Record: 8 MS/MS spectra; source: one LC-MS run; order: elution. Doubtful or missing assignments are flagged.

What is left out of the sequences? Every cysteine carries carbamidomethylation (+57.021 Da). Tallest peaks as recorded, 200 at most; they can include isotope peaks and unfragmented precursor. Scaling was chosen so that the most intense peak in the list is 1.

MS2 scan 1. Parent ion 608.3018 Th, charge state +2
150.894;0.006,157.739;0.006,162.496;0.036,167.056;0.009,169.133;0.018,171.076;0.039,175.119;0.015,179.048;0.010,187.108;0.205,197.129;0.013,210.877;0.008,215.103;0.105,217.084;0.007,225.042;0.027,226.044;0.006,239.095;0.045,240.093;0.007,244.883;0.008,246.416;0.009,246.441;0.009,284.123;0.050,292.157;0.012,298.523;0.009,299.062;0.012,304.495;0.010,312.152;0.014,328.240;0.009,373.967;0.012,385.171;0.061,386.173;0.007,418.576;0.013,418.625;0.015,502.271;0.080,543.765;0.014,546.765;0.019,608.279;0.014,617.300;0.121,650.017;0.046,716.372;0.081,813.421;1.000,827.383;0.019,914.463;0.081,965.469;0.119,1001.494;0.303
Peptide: DVSTPVDVNNR (confidence 0.99)
Ions assigned: 175.12 is y1; 502.27 is y4; 617.30 is y5; 716.37 is y6; 813.42 is y7; 914.46 is y8; 1001.49 is y9; 215.10 is b2; 284.12 is b3-18; 385.17 is b4-18; 187.11 is a2; 169.13 is int PV-28; 197.13 is int PV; 386.17 is b4-18 13C

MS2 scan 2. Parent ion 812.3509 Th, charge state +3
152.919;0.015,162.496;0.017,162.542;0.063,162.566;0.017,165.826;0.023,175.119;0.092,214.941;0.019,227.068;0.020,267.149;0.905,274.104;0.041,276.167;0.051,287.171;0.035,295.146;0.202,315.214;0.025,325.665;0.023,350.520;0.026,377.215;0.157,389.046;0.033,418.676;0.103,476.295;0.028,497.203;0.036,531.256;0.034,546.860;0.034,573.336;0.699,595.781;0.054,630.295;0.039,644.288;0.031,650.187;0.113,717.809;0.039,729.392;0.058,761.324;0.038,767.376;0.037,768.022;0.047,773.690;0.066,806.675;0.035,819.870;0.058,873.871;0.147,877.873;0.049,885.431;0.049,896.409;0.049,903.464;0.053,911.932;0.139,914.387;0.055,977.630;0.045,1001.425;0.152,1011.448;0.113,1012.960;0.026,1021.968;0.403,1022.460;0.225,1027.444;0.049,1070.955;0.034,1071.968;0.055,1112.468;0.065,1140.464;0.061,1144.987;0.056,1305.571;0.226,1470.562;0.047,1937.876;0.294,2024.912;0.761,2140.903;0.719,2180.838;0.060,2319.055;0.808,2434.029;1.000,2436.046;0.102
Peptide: FFSDALKDHEDESSSS(+79.97)PVTTR (confidence 0.85); FFSDALKDHEDESSS(+79.97)SPVTTR (confidence 0.10)
Positional isomers that this scan does not fully resolve.
Ions assigned (first sequence): 175.12 is y1; 276.17 is y2; 377.22 is y3; 573.34 is y5; 287.17 is y5^2+; 914.39 is y8; 1001.43 is y9; 877.87 is y15^2+; 1027.44 is y18^2+; 2140.90 is y19; 1070.96 is y19^2+; 295.15 is b2; 497.20 is b4; 531.26 is b9^2+; 595.78 is b10^2+; 1305.57 is b11; 717.81 is b12^2+; 761.32 is b13^2+; 729.39 is y7-98; 903.46 is y9-98; 1112.47 is y10-18; 885.43 is y16-98^2+; 1021.97 is y19-98^2+; 644.29 is b11-18^2+; 267.15 is a2; 806.68 is parent-17^3+; 274.10 is int SDA

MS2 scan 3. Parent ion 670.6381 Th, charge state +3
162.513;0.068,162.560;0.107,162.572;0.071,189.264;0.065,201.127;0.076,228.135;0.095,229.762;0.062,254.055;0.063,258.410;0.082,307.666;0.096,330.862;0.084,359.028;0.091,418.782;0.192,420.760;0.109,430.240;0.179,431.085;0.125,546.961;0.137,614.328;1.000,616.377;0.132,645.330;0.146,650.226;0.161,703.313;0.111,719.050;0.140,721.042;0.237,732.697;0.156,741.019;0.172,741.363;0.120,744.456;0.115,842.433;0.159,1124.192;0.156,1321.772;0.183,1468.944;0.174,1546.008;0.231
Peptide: INSVSSQLS(+79.97)DGPMPSPSAR (confidence 0.25); INSVS(+79.97)SQLSDGPMPSPSAR (confidence 0.10); INSVSS(+79.97)QLSDGPMPSPSAR (confidence 0.10); INS(+79.97)VSSQLSDGPMPSPSAR (confidence 0.10)
Positional isomers that this scan does not fully resolve.
Ions assigned (first sequence): 430.24 is y4; 614.33 is y6; 307.67 is y6^2+; 842.43 is y8; 228.14 is b2

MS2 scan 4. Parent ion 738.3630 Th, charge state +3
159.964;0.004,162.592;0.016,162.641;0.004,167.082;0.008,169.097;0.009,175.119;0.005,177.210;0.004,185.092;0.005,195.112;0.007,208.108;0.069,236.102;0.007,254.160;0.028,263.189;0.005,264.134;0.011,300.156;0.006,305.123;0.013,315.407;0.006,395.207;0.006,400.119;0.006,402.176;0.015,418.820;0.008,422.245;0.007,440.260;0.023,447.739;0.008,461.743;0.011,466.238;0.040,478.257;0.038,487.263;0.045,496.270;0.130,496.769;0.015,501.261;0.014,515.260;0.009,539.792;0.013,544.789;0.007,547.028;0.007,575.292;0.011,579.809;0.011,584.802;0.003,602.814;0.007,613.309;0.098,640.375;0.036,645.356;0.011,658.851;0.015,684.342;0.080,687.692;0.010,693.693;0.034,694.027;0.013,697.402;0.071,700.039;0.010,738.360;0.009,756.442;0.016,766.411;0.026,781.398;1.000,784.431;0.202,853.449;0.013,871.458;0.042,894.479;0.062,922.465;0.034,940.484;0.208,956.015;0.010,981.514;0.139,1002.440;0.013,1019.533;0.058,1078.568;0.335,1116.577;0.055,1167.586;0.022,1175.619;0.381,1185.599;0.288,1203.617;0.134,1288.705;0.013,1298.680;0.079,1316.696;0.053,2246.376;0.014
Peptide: RPSVSLGSSS(+79.97)PPSLPAFAGYR (confidence 0.98)
Ions assigned: 175.12 is y1; 395.21 is y3; 466.24 is y4; 613.31 is y5; 684.34 is y6; 781.40 is y7; 894.48 is y8; 447.74 is y8^2+; 981.51 is y9; 1078.57 is y10; 539.79 is y10^2+; 1175.62 is y11; 254.16 is b2; 440.26 is b4; 640.38 is b6; 697.40 is b7; 784.43 is b8; 871.46 is b9; 422.25 is b4-18; 766.41 is b8-18; 853.45 is b9-18; 940.48 is b10-98; 738.36 is parent^3+; 167.08 is int PS-18; 169.10 is int PA; 185.09 is int PS; 195.11 is int PP

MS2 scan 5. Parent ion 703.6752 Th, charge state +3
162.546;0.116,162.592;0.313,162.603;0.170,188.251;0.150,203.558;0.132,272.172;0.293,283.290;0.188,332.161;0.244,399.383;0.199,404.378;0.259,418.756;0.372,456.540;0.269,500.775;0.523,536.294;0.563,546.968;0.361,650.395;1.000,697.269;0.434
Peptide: YPLSAGNLLAAAAAQGSGGS(+79.97)PR (confidence 0.55); YPLSAGNLLAAAAAQGS(+79.97)GGSPR (confidence 0.05)
Positional isomers that this scan does not fully resolve.
Ions assigned (first sequence): 272.17 is y2; 697.27 is y7

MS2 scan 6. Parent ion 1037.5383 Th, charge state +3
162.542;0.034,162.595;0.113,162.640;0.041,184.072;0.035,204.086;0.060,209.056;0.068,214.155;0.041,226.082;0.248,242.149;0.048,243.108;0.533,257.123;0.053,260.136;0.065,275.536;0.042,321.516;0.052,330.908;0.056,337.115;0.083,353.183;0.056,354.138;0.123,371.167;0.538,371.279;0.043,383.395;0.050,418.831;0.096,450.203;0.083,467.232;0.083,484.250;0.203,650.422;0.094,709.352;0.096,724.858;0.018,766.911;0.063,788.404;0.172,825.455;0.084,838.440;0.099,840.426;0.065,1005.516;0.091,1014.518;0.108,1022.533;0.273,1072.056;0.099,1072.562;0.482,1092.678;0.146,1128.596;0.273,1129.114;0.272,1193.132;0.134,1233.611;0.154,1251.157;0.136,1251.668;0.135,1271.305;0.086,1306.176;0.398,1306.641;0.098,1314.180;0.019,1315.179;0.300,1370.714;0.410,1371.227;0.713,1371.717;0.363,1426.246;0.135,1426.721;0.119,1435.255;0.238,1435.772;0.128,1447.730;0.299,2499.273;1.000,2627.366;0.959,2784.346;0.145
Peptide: NQQLQDQLVQQLVQTLNNSLCNRLDK (confidence 0.90)
Ions assigned: 1005.52 is y8; 1233.61 is y10; 1447.73 is y12; 788.40 is y13^2+; 1022.53 is y17^2+; 1072.06 is y18^2+; 1128.60 is y19^2+; 2499.27 is y21; 2627.37 is y22; 1314.18 is y22^2+; 1370.71 is y23^2+; 243.11 is b2; 371.17 is b3; 484.25 is b4; 1426.25 is y24-17^2+; 226.08 is b2-17; 354.14 is b3-17; 467.23 is b4-17; 1306.64 is b11-17; 214.16 is int QL-28; 242.15 is int QL; 257.12 is int QQ; 1371.23 is y23^2+ 13C; 1371.72 is y23^2+ 13C2

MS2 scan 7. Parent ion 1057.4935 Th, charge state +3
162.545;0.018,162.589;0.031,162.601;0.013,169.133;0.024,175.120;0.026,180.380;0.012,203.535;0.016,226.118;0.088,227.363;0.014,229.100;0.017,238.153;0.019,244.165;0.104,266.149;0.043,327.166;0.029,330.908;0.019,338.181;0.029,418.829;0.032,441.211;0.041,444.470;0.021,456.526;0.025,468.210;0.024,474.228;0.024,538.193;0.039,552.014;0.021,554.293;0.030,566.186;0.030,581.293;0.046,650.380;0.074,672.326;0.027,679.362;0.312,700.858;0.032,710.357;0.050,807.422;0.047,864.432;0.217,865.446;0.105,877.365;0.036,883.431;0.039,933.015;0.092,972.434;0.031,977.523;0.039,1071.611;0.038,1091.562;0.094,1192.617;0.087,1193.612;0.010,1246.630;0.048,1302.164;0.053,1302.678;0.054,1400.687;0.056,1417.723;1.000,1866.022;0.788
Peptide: LY(+79.97)NQGSFDLSSGGFSLPQTNLGQPMLYR (confidence 0.25); LYNQGS(+79.97)FDLSSGGFSLPQTNLGQPMLYR (confidence 0.20); LYNQGSFDLS(+79.97)SGGFSLPQTNLGQPMLYR (confidence 0.15); LYNQGSFDLSSGGFS(+79.97)LPQTNLGQPMLYR (confidence 0.15)
Positional isomers that this scan does not fully resolve.
Ions assigned (first sequence): 175.12 is y1; 338.18 is y2; 679.36 is y5; 807.42 is y6; 864.43 is y7; 977.52 is y8; 1091.56 is y9; 1192.62 is y10; 1417.72 is y12; 1400.69 is y12-17; 700.86 is y12-17^2+; 226.12 is int PQ; 229.10 is int PM; 327.17 is int PQT; 441.21 is int PQTN; 554.29 is int PQTNL; 1193.61 is y10 13C

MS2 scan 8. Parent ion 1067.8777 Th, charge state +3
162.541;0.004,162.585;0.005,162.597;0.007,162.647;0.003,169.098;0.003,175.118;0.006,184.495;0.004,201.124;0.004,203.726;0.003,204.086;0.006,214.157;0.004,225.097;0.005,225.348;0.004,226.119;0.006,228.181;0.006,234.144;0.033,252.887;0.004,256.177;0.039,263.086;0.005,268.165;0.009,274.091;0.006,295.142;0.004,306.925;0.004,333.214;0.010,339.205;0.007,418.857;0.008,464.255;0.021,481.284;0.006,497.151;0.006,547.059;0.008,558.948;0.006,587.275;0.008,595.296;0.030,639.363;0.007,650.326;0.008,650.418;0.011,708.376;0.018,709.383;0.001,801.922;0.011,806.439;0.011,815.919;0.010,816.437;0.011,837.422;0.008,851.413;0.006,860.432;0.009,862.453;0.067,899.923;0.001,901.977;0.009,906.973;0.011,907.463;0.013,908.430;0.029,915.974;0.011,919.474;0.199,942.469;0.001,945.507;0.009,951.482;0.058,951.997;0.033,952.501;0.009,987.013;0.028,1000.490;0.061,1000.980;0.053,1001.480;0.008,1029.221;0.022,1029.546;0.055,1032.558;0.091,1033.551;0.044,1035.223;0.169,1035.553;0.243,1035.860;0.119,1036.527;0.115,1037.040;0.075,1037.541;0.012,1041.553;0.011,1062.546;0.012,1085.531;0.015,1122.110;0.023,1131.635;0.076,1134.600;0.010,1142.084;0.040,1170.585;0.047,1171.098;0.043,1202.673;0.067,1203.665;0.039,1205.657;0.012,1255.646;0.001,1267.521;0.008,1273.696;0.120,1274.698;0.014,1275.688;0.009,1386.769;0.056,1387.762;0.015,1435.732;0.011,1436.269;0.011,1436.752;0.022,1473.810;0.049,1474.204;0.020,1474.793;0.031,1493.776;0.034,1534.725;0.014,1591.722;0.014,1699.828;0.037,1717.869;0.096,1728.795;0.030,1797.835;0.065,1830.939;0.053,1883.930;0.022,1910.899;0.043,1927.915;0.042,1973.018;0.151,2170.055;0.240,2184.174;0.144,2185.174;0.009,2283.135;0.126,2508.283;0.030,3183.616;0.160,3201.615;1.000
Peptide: RAQTMIFAIEEINRSESLLPNIS(+79.97)IGYR (confidence 0.25); RAQTMIFAIEEINRSES(+79.97)LLPNISIGYR (confidence 0.10); RAQTMIFAIEEINRS(+79.97)ESLLPNISIGYR (confidence 0.10); RAQTMIFAIEEINRSESLLPNISIGY(+79.97)R (confidence 0.10)
Positional isomers that this scan does not fully resolve.
Ions assigned (first sequence): 175.12 is y1; 2170.06 is y18; 1085.53 is y18^2+; 2283.14 is y19; 1142.08 is y19^2+; 919.47 is b8; 1032.56 is b9; 1036.53 is b18-18^2+; 1255.65 is b22-17^2+; 1035.22 is parent-98^3+; 3201.62 is parent; 1035.55 is parent-98^3+ 13C

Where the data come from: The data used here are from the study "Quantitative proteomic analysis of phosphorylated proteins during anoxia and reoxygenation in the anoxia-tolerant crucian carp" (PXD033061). The sample material stems from Carassius carassius. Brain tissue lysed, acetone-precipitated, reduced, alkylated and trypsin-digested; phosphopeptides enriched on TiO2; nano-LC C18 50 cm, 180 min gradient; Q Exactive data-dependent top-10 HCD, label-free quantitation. Conditions of this sample: material: brain; extract: phosphopeptides (TiO2 enrichment). Proteolysis: trypsin. Acquired on Q Exactive.